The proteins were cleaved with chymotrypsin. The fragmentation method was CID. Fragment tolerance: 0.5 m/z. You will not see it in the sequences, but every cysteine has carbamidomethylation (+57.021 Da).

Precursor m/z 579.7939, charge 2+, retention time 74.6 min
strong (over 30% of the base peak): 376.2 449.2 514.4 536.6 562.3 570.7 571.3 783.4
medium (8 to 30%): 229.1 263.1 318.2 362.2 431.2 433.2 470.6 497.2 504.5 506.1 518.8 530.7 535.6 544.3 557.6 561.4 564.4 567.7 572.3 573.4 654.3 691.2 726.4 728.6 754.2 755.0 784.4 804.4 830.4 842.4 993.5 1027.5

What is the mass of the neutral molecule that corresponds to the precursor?
1157.573 Da. Working: subtract the proton mass 1.00728 from the m/z, then multiply by 2.

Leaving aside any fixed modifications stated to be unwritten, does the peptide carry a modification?
None.

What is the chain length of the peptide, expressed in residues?
Number of residues: 12.

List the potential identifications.
1. VEFGPGPGTGQL: 99%

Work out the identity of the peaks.
726.4 -> y8 | 783.4 -> y9 | 229.1 -> b2 | 376.2 -> b3 | 433.2 -> b4 | 842.4 -> b9 | 1027.5 -> b11 | 570.7 -> parent-H2O++ | 784.4 -> y9 isotope

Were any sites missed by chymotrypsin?
Total missed: 1 (after F3).